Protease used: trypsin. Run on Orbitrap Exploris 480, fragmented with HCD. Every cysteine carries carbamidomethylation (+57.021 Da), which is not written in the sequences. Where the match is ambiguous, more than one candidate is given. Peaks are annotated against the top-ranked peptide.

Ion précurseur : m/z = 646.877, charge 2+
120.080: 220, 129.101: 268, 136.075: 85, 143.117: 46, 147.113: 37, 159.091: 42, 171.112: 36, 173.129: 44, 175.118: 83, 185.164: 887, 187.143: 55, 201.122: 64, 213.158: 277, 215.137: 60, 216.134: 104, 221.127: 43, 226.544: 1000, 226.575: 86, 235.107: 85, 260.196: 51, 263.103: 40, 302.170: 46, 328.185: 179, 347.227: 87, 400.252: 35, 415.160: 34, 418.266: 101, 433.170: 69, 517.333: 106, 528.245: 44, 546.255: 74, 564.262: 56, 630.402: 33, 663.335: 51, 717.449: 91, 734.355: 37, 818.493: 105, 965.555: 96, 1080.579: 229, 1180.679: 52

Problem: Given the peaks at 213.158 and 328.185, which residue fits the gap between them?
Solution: Measured gap 115.027 versus residue mass 115.027: a match to aspartate (D).

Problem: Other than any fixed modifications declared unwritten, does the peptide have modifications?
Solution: Negative.

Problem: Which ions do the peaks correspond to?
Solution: 260.196 y2, 347.227 y3, 418.266 y4, 517.333 y5, 717.449 y7, 818.493 y8, 965.555 y9, 1080.579 y10, 213.158 b2, 328.185 b3, 663.335 b6, 400.252 y4-H2O, 185.164 a2, 143.117 internal VA-CO, 171.112 internal VA, 173.129 internal SI-CO, 201.122 internal SI, 216.134 internal SK, 235.107 internal DF-CO, 263.103 internal DF, 302.170 internal TSI, 120.080 Imm-F

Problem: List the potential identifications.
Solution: LVDFTSIVASKL (0.99)

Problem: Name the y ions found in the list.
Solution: y2, y3, y4, y5, y7, y8, y9 and y10.

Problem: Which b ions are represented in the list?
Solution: b2, b3 and b6.